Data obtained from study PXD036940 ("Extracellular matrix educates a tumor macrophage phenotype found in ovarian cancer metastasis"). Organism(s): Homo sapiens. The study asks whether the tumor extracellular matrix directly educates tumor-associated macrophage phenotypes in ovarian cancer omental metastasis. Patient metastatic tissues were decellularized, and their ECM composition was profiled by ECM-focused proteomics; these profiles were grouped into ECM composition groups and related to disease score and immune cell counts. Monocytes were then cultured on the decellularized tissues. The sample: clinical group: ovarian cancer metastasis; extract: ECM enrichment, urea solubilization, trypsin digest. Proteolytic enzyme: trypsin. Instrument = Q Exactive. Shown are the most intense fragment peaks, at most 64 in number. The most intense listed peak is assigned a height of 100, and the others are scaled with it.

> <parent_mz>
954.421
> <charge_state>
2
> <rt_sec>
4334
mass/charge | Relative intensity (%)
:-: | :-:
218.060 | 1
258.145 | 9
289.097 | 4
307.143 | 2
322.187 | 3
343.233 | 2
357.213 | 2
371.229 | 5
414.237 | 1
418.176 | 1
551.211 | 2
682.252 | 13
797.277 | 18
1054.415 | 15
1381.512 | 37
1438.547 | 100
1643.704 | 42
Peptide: SGIIVGPDDSAVDMDEC[+57.0215]K
P(correct): 0.99
Close rivals: none close
Modifications: carbamidomethylation on C17
Elemental formula: C77H126N20O32S2
Calculated monoisotopic mass: 1906.8288 Da
Bonds covered: 9 of 17
Species: Homo sapiens
Fragment annotation:
* 258.145 = b3
* 307.143 = y2
* 343.233 = a4
* 371.229 = b4
* 418.176 = y3-18
* 551.211 = y4
* 682.252 = y5
* 797.277 = y6
* 1054.415 = y9
* 1381.512 = y12
* 1438.547 = y13